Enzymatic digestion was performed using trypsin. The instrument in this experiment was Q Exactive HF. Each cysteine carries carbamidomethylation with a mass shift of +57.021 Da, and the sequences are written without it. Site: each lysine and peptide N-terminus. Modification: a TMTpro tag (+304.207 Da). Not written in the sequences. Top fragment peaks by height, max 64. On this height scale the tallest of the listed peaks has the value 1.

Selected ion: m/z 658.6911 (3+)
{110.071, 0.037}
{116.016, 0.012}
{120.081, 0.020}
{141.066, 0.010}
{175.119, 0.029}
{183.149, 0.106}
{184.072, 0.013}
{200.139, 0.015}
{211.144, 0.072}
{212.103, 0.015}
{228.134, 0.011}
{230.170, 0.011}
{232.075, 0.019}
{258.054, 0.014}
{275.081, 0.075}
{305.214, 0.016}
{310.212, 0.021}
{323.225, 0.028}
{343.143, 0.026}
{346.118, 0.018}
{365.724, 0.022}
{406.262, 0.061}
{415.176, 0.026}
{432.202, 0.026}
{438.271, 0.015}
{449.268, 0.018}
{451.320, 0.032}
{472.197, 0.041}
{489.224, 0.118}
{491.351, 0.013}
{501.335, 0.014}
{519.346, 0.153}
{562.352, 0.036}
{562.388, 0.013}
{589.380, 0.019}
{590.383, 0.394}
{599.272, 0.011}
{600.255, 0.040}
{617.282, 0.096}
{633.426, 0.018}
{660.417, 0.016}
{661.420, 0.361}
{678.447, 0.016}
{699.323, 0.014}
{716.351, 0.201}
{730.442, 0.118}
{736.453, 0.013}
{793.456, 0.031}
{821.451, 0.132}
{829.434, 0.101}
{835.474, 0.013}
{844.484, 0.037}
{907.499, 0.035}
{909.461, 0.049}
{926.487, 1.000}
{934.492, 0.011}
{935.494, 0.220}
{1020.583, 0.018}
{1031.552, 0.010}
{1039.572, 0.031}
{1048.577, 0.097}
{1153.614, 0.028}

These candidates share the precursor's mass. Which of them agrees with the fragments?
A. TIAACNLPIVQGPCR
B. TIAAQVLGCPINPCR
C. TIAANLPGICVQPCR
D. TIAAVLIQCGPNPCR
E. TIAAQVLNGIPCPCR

Final answer: A, TIAACNLPIVQGPCR.

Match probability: 0.99
Marked peaks:
* 175.119 = y1
* 432.202 = y3
* 489.224 = y4
* 617.282 = y5
* 716.351 = y6
* 829.434 = y7
* 926.487 = y8
* 1039.572 = y9
* 1153.614 = y10
* 406.262 = b1
* 519.346 = b2
* 590.383 = b3
* 661.420 = b4
* 821.451 = b5
* 935.494 = b6
* 1048.577 = b7
* 415.176 = y3-NH3
* 472.197 = y4-NH3
* 600.255 = y5-NH3
* 699.323 = y6-NH3
* 909.461 = y8-NH3
* 501.335 = b2-H2O
* 1031.552 = b7-NH3
* 491.351 = a2
* 562.388 = a3
* 633.426 = a4
* 793.456 = a5
* 907.499 = a6
* 1020.583 = a7
* 183.149 = int. LP-CO
* 200.139 = int. NL-CO
* 211.144 = int. LP
* 228.134 = int. NL
* 232.075 = int. AC
* 275.081 = int. CN
* 310.212 = int. PIV
* 346.118 = int. ACN
* 438.271 = int. NLPI
* 305.214 = intact tag